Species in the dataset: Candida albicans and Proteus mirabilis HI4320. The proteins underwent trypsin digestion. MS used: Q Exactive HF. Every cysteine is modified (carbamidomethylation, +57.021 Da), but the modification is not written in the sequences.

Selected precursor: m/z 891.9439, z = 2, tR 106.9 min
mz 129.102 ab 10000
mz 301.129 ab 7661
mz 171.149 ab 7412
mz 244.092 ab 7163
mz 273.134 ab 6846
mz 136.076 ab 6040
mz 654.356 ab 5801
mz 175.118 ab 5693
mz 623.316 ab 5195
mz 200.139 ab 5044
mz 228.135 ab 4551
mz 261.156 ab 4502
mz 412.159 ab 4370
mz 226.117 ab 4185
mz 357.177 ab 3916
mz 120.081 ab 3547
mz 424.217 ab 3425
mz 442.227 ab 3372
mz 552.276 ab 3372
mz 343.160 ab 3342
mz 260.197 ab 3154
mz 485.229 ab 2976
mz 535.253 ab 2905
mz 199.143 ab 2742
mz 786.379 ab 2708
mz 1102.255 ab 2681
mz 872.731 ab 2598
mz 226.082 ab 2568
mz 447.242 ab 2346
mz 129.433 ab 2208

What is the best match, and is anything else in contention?
  VVQDIQQWYAQYNK [almost certain]

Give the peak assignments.
y2 (261.156), y3 (424.217), y4 (552.276), y5 (623.316), y6 (786.379), b2 (199.143), b4 (442.227), y1-18 (129.102), y4-17 (535.253), a2 (171.149), int VQD (343.160), int QDI (357.177), imm(Y) (136.076)

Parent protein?
Exported protein (PMI1177, B4EVW4, Proteus mirabilis), residues 294 to 307.

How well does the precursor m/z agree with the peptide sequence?
That is an error of -0.2 ppm, since the calculated m/z is 891.9441.